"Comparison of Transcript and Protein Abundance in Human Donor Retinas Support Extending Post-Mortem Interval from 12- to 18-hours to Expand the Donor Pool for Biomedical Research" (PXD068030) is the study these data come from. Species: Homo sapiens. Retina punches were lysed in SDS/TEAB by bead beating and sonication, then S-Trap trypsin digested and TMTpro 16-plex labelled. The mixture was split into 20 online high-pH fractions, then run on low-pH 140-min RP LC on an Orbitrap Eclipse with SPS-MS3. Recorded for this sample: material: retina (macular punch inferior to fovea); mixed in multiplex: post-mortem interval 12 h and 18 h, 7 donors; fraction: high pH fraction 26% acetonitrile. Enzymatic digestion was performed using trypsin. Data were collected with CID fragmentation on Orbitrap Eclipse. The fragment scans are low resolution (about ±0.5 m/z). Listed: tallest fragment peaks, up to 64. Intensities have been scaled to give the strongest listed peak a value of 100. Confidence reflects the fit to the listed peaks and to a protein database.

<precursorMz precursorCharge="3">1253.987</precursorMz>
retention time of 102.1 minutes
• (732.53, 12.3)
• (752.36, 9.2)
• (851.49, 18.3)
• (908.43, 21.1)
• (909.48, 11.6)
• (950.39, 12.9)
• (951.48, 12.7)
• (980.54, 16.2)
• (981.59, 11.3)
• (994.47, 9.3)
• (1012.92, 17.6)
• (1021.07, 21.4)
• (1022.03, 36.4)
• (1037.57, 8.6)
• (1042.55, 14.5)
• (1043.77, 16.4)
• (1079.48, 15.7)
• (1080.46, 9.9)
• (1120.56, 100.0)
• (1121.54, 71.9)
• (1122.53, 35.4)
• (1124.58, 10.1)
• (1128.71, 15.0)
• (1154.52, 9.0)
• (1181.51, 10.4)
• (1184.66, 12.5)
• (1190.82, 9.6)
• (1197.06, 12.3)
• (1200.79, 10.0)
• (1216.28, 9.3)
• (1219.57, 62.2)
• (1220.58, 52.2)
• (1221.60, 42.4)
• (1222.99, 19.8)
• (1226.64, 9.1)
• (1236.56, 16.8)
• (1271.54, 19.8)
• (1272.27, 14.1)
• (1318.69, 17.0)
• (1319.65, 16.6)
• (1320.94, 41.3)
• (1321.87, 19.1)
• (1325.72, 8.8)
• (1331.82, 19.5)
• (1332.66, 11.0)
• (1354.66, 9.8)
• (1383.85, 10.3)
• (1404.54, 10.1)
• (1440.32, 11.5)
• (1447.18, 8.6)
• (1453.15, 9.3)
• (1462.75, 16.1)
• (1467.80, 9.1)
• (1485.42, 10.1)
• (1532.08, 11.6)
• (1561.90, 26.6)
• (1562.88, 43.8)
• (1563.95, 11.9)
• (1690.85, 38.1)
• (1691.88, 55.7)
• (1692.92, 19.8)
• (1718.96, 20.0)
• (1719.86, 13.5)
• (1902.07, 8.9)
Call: [+304.2071]-ALQDPNVAAFMVEPIQGEAGVVVPDPGYLM[+15.9949]GVR
Match probability: 0.90
Could also be: nothing close
Modified residues: a TMTpro tag on the N-terminus and oxidation on M30
Elemental formula: C162[13C]7H268N40[15N]2O50S2
Share of listed intensity explained: 43%
Bond coverage: 12 of 32
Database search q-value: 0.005
Protein: Ornithine aminotransferase, mitochondrial (OAT, P04181)
Location: 218-250
Organism: Homo sapiens
Residues the ladder does not order: A1-D4, P5-V7, P14-G17, E18-V21, P24-D25, P26-R33
Interpreted peaks: 732.53 -> b4; 908.43 -> y8; 909.48 -> y8 iso1; 1042.55 -> b7; 1043.77 -> b17^2+; 1120.56 -> y10; 1121.54 -> y10 iso1; 1184.66 -> b9; 1219.57 -> y11; 1220.58 -> y11 iso1; 1318.69 -> y12; 1319.65 -> y12 iso1; 1320.94 -> b23^2+; 1331.82 -> b10; 1332.66 -> b10 iso1; 1462.75 -> b11; 1561.90 -> b12; 1690.85 -> b13